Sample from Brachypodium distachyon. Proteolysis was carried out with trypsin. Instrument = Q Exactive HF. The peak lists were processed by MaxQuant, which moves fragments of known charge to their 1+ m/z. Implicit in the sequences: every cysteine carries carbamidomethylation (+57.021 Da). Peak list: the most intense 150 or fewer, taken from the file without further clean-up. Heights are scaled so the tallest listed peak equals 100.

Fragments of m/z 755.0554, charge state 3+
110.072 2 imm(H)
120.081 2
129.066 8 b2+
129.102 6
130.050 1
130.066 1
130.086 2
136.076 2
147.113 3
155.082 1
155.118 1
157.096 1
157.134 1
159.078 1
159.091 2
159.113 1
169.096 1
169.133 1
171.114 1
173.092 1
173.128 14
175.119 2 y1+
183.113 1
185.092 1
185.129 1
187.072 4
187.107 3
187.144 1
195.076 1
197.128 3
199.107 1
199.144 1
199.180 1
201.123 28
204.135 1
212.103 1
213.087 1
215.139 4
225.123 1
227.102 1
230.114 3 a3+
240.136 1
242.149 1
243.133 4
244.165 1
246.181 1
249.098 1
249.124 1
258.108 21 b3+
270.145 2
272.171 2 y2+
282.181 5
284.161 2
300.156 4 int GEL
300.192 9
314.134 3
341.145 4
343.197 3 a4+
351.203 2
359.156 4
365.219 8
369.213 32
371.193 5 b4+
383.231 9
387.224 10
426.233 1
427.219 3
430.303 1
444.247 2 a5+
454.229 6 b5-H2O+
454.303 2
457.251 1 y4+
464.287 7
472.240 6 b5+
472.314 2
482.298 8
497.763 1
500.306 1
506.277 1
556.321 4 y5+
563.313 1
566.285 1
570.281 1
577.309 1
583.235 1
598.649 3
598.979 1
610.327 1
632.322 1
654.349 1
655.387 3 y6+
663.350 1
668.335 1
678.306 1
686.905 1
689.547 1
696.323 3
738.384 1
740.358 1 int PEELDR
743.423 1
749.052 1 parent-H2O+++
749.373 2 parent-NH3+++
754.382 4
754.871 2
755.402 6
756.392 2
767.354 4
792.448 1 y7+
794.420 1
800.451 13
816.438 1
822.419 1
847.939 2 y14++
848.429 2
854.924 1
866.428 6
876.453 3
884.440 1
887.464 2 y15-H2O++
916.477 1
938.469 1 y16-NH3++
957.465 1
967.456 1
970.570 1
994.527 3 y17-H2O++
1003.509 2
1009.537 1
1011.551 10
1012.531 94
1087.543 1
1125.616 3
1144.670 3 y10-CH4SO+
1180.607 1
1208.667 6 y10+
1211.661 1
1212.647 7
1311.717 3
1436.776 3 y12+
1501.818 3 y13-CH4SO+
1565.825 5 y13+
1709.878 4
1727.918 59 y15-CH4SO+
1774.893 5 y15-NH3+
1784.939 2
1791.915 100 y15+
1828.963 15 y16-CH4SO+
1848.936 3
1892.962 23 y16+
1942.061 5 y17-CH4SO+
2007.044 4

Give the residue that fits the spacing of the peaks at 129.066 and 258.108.
With a residue mass of 129.043, glutamate (E) matches the gap of 129.042.

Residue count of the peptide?
20 residues in total.

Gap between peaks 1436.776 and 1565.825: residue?
The step is 129.049; glutamate (E) has residue mass 129.043 and matches it.

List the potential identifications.
AGELTPEELDRLM[Oxidation]HVVANPR - firm

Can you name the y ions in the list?
y1, y2, y4, y5, y6, y7, y10, y12, y13, y14, y15 and y16.

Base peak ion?
Peak at m/z 1791.915, assigned y15+: the last 15 residues (PEELDRLMHVVANPR), charge 1+.